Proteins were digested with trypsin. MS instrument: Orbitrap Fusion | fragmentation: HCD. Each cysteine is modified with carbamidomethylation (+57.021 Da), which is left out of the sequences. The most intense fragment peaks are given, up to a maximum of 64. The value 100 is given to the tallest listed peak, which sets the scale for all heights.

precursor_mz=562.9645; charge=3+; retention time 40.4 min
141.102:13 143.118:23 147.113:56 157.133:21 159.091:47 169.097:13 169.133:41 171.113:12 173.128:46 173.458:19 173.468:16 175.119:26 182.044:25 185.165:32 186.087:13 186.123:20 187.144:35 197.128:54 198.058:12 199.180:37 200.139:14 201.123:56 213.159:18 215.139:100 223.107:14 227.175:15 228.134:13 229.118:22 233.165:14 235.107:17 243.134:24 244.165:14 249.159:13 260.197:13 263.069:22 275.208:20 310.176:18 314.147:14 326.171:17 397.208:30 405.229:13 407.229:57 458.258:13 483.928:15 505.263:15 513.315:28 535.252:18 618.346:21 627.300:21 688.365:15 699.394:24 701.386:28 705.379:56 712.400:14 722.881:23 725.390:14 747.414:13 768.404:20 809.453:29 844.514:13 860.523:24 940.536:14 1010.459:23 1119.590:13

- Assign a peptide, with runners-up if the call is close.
  #1 ELPVETEAISIDDKK: secure, 99%

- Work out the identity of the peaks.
  147.113 y1; 215.139 a2; 243.134 b2; 275.208 y2; 326.171 int(PVE); 505.263 y4; 618.346 y5; 627.300 int(PVETEA); 705.379 y6; 722.881 y13^2; 1119.590 y10